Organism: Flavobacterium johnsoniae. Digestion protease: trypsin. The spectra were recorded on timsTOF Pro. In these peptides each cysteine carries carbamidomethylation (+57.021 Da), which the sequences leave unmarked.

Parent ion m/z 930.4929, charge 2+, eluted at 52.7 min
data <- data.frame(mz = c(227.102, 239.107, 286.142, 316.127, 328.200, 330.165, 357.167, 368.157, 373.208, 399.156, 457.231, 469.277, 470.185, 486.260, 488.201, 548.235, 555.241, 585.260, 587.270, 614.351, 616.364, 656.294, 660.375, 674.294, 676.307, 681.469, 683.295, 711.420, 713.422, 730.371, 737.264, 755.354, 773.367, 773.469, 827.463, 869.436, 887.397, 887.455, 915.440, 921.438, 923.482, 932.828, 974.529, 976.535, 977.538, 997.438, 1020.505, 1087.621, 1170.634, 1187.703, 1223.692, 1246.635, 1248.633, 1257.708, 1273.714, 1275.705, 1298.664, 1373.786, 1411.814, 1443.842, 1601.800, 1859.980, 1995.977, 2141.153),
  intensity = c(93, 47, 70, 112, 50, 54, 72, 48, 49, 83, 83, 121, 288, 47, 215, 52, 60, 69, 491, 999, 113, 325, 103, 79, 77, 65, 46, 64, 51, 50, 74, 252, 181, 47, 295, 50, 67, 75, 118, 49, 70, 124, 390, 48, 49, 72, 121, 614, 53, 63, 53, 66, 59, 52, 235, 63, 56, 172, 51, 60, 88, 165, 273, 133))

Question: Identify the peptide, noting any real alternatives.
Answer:
1. ETADAVSVLFNVPEQLK: very strong, 99%

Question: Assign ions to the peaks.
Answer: y(5) 614.351; y(6) +V 713.422; y(7) +N 827.463; y(8) +F 974.529; y(9) +L 1087.621; y(11) +SV 1273.714; y(13) +AV 1443.842; b(5) 488.201; b(6) +V 587.270; b(7) +S 674.294; b(8) +V 773.367; b(12) 1246.635; b(4)-H2O 399.156; b(5)-H2O 470.185; b(7)-H2O 656.294; b(8)-H2O 755.354; precursor 1859.980; PE internal 227.102; DAV internal 286.142

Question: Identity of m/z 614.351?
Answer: m/z 614.351 is y(5): the last 5 residues (PEQLK), charge 1+.

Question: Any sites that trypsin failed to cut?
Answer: None were missed.

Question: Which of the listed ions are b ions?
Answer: b5, b6, b7, b8 and b12.